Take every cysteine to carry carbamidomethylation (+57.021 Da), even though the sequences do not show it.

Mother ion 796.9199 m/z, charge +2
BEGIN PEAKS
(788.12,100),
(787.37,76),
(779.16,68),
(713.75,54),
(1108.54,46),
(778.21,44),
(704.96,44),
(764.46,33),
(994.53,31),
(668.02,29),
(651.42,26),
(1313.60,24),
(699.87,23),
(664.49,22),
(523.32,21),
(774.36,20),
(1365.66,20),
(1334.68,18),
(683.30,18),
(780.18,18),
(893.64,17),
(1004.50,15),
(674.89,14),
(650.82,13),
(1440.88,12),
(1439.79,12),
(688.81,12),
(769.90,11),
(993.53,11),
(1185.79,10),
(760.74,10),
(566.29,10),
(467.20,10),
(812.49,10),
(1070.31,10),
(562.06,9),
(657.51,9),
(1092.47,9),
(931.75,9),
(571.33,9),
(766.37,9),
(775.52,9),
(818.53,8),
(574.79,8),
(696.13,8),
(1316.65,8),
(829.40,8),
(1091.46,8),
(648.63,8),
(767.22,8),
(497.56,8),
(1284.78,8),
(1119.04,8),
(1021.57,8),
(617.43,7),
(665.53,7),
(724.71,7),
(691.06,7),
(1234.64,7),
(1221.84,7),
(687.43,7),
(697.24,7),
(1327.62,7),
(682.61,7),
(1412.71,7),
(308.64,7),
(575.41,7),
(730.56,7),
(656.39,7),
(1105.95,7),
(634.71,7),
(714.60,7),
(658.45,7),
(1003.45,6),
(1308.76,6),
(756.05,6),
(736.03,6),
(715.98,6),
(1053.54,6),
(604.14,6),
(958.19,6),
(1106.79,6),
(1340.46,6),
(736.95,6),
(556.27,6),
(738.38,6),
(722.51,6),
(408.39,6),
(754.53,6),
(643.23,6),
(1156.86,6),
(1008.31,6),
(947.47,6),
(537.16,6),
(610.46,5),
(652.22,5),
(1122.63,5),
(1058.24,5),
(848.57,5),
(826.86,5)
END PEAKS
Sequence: NLGSINTELQDVQR(+6)
ID confidence: near certain, 99%
Modifications: a heavy SILAC label on R14
Chemical formula: C59[13C]6H111N21O25
Bond coverage: 11 of 13
From protein: Vesicle-trafficking protein SEC22b (Sec22b, O08547)
Location: 134-147
Species: Mus musculus
Order not shown by the fragments: N1-L2, S4-I5
What each peak is:
408.39 → y3
523.32 → y4
651.42 → y5
764.46 → y6
893.64 → y7
994.53 → y8
1108.54 → y9
1308.76 → y11
1365.66 → y12
829.40 → b8
1185.79 → b11
1284.78 → b12
1412.71 → b13
1091.46 → y9-NH3
467.20 → b5-H2O
812.49 → b8-NH3
1053.54 → b10-NH3
571.33 → a6
683.30 → b7-NH3 or y12++
788.12 → precursor-H2O++

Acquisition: This sample is of Mus musculus origin. The sample: strain: TtT/GF; material: cultured cells; silac mix: vehicle (light) and SB431542 TGFβ receptor I inhibitor (heavy); fraction: fraction 3. Proteins were cut into peptides with trypsin. Instrument for these spectra: LTQ Orbitrap. Fragment tolerance: 0.5 m/z.